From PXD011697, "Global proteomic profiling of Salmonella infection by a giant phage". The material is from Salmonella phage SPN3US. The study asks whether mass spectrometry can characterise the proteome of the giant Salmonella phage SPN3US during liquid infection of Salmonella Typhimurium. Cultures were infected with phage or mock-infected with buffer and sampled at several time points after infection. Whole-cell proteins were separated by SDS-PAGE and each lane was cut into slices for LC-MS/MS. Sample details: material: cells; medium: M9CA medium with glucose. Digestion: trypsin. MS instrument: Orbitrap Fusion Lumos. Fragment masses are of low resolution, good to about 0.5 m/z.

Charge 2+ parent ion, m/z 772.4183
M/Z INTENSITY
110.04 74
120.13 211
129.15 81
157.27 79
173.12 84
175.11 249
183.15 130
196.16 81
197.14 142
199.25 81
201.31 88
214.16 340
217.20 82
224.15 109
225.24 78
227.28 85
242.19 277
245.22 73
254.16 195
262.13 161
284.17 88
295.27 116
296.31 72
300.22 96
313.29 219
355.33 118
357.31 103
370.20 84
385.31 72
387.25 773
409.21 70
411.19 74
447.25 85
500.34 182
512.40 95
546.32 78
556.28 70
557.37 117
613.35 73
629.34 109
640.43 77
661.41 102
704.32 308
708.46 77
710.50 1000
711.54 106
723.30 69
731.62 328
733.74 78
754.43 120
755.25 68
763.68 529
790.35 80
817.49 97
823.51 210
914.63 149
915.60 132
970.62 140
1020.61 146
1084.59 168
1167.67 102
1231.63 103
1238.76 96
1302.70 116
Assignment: QLAFNM(ox)LPLLPDR
Confidence: 99%
Lower-ranked matches: none close
Mods: oxidation on M6 | Monoisotopic mass: 1542.8228 Da | Precursor error: -0.5 ppm | Intensity explained: 60% | Bonds covered: 11 of 12 | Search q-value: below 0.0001 | Residues the ladder does not order: P11-D12
Assignments: 175.11 = y1 +R, 387.25 = y3 +PD, 500.34 = y4 +L, 613.35 = y5 +L, 710.50 = y6 +P, 823.51 = y7 +L, 970.62 = y8 +M(ox), 1084.59 = y9 +N, 1231.63 = y10 +F, 1302.70 = y11 +A, 708.46 = y12++ +L, 242.19 = b2 +QL, 313.29 = b3 +A, 157.27 = y1-H2O, 370.20 = y3-NH3, 224.15 = b2-H2O, 295.27 = b3-H2O, 556.28 = b5-H2O, 557.37 = b5-NH3, 704.32 = b6-NH3, 817.49 = b7-NH3, 214.16 = a2, 546.32 = a5, 763.68 = parent-H2O++, 120.13 = imm F, 711.54 = y6 isotope